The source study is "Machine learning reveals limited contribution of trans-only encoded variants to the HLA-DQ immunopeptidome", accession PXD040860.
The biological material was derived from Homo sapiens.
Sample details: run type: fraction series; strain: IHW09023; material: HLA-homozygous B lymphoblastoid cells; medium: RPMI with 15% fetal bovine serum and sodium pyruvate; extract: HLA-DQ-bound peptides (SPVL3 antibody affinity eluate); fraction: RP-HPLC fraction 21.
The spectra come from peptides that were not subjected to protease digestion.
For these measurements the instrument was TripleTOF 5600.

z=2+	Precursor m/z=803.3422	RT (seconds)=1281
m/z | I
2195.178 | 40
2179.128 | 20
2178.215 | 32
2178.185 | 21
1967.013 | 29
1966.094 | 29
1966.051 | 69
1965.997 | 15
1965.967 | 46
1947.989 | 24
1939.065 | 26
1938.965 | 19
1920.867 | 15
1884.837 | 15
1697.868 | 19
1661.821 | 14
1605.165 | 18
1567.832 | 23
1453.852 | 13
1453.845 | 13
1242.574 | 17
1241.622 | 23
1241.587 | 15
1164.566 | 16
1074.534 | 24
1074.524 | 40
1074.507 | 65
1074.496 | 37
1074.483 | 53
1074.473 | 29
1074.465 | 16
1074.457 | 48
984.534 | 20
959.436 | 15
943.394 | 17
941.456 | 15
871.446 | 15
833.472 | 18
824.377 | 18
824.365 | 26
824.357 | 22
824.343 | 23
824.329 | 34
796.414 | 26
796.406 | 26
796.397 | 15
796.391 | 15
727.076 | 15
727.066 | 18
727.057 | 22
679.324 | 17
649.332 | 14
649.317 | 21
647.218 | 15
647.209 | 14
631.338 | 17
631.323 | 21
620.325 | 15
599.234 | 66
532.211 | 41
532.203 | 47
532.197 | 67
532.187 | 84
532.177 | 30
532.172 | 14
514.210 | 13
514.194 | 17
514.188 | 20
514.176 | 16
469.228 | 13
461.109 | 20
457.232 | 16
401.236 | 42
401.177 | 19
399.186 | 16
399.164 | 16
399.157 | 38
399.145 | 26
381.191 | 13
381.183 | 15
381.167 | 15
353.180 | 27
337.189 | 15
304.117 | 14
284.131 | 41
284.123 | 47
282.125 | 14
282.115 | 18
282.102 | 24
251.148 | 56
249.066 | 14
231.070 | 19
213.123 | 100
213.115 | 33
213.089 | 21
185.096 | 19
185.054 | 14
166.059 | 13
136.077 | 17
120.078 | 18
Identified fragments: imm(F) 120.078, imm(Y) 136.077, b2 251.148, y5-H2O 514.176, y5 532.187, b6-H2O 631.323, y6 647.218, b6 649.332, b7 796.397, b8-H2O 941.456, b9 1074.483, b11 1242.574
Rank 1: IHPDSVFYDPADDD (prob. 90%)
Molecular formula: C71H96N16O27
Error: +4.2 ppm
Cleavages seen: 6 of 13
Protein match: Integral membrane protein DGCR2/IDD (DGCR2, P98153)
Organism: Homo sapiens
Neutral mass: 1604.670 Da
Order not shown by the fragments: I1-H2, P3-V6, P10-A11